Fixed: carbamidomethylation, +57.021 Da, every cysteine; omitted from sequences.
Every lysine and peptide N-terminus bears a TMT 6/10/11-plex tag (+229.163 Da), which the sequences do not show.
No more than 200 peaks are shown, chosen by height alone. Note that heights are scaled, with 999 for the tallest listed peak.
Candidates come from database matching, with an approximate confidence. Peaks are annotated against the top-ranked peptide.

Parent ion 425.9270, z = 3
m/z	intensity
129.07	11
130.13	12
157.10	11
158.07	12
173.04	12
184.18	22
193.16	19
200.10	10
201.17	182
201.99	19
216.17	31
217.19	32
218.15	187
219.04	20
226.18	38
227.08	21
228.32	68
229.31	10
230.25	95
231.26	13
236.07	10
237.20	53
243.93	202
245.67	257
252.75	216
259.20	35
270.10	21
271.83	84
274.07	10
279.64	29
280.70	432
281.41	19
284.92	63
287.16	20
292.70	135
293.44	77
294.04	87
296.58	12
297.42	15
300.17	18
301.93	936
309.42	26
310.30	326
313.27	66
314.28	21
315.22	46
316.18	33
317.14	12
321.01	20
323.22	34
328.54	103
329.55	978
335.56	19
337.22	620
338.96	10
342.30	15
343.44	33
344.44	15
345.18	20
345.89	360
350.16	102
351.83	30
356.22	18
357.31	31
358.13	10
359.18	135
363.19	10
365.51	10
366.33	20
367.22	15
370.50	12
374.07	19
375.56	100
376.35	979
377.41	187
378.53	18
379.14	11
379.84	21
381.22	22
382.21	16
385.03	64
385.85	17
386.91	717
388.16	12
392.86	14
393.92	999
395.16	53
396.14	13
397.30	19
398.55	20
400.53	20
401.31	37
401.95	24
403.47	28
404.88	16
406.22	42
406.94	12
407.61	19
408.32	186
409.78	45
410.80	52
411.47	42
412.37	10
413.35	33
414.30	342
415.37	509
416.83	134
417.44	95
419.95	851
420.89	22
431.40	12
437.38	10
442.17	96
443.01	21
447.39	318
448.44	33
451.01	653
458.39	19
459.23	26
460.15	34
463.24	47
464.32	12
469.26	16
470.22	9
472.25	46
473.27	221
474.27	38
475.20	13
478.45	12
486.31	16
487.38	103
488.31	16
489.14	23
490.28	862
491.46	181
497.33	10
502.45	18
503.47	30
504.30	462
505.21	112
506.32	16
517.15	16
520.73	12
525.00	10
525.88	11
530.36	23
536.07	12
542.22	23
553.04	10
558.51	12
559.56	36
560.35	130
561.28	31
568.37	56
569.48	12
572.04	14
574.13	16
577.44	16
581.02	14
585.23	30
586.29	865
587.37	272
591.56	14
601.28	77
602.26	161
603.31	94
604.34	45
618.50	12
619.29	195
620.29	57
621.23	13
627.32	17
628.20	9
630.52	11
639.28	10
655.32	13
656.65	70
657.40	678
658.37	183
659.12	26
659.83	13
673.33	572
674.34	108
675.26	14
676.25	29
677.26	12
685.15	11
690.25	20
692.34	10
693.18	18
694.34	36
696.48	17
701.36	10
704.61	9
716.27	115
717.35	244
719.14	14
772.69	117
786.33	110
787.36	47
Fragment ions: 271.83: b4-H2O++, 280.70: b4++, 337.22: b5++, 359.18: y1-NH3 or y4++, 376.35: y1, 377.41: y1 13C, 386.91: b6++, 419.95: precursor-H2O+++, 451.01: b7++, 473.27: y7++, 487.38: y2-NH3, 488.31: y2-NH3 13C, 504.30: y2, 505.21: y2 13C, 560.35: b4, 561.28: b4 13C, 673.33: b5, 674.34: b5 13C, 716.27: y4
Candidates:
1. TGDGIVQK, 90%
2. VASVAENK, 5%
Monoisotopic mass: 1274.7600 Da | Explained intensity: 31% | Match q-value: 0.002 | From protein: Utrophin (UTRN, P46939) | Protein positions: 2038-2045 | Residues whose order the peaks leave open: G2-G4

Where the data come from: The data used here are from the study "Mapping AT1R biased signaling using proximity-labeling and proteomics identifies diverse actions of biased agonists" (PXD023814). Sample source (organism): Homo sapiens. Doxycycline-induced AT1R-APEX cells, biotin-phenol/H2O2 labeling, TCA precipitation, streptavidin enrichment, LysC/trypsin on-bead digestion, SL-TMT labeling and pooling, Sep-Pak C18; Orbitrap Fusion / Fusion Lumos LC-MS/MS. The sample: material: cells (streptavidin-enriched proximity-labeled proteins); genotype: doxycycline-inducible AT1R-APEX overexpression; extract: biotin-streptavidin enrichment; method: TMT multiplexed labeling, Orbitrap. Proteins were subjected to digestion with trypsin. Ions fragmented via CID. Fragment tolerance: 0.5 m/z.